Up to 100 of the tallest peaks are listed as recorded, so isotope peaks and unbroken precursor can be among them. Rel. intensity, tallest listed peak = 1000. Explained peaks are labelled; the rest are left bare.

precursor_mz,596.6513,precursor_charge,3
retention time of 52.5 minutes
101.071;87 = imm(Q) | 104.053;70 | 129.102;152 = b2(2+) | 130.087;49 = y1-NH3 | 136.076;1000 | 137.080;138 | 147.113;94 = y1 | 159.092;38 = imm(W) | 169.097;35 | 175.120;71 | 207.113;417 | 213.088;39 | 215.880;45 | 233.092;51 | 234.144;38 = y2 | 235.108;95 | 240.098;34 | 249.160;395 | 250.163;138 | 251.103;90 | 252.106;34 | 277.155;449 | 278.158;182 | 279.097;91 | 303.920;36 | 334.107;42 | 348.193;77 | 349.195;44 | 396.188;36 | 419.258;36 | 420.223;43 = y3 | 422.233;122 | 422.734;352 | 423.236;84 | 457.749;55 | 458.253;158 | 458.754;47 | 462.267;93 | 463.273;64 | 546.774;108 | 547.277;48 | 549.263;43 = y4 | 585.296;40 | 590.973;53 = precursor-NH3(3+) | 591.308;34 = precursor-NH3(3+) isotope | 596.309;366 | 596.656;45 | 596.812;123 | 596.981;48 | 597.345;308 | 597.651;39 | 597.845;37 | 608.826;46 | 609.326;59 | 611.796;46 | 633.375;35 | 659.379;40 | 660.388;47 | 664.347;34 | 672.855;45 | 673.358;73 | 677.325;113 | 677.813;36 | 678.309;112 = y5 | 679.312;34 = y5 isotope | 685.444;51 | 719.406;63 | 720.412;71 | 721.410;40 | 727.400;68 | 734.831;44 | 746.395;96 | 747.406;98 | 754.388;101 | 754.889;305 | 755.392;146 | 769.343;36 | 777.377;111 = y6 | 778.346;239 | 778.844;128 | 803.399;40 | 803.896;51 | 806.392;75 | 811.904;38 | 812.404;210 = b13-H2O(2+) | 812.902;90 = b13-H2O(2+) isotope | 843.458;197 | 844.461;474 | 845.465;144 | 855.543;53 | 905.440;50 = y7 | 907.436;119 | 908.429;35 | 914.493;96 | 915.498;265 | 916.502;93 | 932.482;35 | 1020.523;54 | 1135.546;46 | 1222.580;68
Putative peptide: KKEQLQQQVEEWSK 0.90
Mods: none
Theoretical neutral mass: 1786.9214 Da
Precursor mass error: +6.0 ppm
Matched intensity: 11%
Bond coverage: 8 of 13
Protein match: Transport and Golgi organization protein 1 homolog (Mia3, Q8BI84)
Species: Mus musculus
Observed mass: 1786.932 Da
Residues the ladder does not order: E3-Q7
Another precursor seems to contribute: AYSDMSDLTEEESGKK (3+, m/z 597.26): b2 235.108, y4 419.258, y7 806.392, y8 907.436, y9 1020.523, y10 1135.546, y11 1222.580

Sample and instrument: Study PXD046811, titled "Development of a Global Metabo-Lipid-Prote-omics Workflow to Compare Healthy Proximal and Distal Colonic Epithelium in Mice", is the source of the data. The sample material stems from Mus musculus. Recorded for this sample: genotype: wild type; health: healthy. Cleavage enzyme: trypsin. The fragmentation method was HCD, and the measurements were made on Q Exactive HF-X.